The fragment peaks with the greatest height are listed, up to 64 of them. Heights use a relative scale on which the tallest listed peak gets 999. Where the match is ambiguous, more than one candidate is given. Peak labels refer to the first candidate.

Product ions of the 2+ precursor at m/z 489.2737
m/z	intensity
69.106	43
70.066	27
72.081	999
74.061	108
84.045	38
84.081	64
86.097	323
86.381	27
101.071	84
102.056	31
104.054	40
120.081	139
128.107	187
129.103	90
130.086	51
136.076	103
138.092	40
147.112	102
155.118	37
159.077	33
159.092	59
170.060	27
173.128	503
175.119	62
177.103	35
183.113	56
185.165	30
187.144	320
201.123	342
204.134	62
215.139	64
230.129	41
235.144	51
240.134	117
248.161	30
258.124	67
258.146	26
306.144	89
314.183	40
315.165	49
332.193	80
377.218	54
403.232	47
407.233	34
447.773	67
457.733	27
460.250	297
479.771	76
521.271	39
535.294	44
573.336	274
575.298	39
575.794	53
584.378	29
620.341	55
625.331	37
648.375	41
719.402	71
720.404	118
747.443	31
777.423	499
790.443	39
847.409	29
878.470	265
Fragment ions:
72.081,imm V
74.061,imm T
84.045,imm Q-NH3
84.081,imm K-NH3
86.097,imm L/I
101.071,imm Q
120.081,imm F
129.103,y1-H2O
130.086,y1-NH3
147.112,y1
159.077,int. TG
173.128,a2
183.113,b2-H2O
201.123,b2
204.134,y2
240.134,b3-H2O
258.146,b3
306.144,int. TGF
314.183,y3-H2O
315.165,y3-NH3
332.193,y3
403.232,y4
460.250,y5
573.336,y6
720.404,y7
777.423,y8
878.470,y9
Leading candidate: VTGFLGAQGK
Certainty: 99%
Could also be: none close
Molecular formula: C44H72N12O13
Share of listed intensity explained: 70%
Bond coverage: 9 of 9
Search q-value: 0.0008
Taxon: Paracoccus denitrificans
Observed mass: 976.533 Da
Residues whose order the peaks leave open: none

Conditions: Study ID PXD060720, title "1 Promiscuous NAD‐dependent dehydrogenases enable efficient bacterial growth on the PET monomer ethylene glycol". Taxon: Paracoccus denitrificans SD1. Sample conditions: material: cells. The digestion used trypsin. Acquired on Orbitrap Exploris 480 with HCD.